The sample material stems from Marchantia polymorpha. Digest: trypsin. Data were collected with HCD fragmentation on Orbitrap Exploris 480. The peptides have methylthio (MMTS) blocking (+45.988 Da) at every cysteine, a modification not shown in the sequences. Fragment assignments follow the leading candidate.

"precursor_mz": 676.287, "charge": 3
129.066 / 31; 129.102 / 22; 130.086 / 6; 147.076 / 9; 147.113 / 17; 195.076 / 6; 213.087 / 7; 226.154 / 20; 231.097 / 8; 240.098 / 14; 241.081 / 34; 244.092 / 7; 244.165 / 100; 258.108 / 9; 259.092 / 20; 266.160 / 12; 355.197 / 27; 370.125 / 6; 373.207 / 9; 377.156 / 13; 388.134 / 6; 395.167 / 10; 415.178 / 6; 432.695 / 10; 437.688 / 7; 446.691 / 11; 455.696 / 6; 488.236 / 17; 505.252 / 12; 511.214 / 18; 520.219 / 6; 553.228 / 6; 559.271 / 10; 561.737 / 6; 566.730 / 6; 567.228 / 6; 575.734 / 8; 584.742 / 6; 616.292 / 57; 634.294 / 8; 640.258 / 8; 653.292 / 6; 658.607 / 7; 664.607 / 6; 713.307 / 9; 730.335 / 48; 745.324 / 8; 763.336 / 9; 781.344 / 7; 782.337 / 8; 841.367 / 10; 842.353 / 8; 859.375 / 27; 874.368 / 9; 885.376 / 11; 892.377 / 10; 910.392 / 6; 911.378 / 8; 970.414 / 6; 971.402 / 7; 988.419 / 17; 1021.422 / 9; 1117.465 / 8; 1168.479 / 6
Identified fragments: internal GA (129.066); y1-H2O (129.102); y1-NH3 (130.086); y1 (147.113); y2-H2O (226.154); internal EE-CO (231.097); b2-H2O (240.098); b2-NH3 (241.081); internal EN (244.092); y2 (244.165); b2 (258.108); internal EE (259.092); internal HK (266.160); y3-H2O (355.197); internal EEE-H2O (370.125); y3 (373.207); b3-H2O (377.156); internal EEE (388.134); b3 (395.167); b7-H2O 2+ (446.691); b7 2+ (455.696); y4 (488.236); b4-H2O (505.252); b8-H2O 2+ (511.214); b8 2+ (520.219); y5 (559.271); b9-H2O 2+ (575.734); b9 2+ (584.742); y6 (616.292); b5-H2O (634.294); b10-H2O 2+ (640.258); y7-NH3 (713.307); y7 (730.335); b6-H2O (763.336); b6 (781.344); y8-H2O (841.367); y8-NH3 (842.353); y8 (859.375); y15 2+ (885.376); b7-H2O (892.377); b7 (910.392); y9-H2O (970.414); y9-NH3 (971.402); y9 (988.419); b8-H2O (1021.422); y10 (1117.465); b9 (1168.479)
Sequence: EQHKEEEEEENGADEPK
Confidence: firm
Molecular formula: C81H123N23O38
Theoretical neutral mass: 2025.8399 Da
Share of listed intensity explained: 86%
Bonds covered: 13 of 16
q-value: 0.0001
Stretches of unproven order: E1-Q2, K4-E6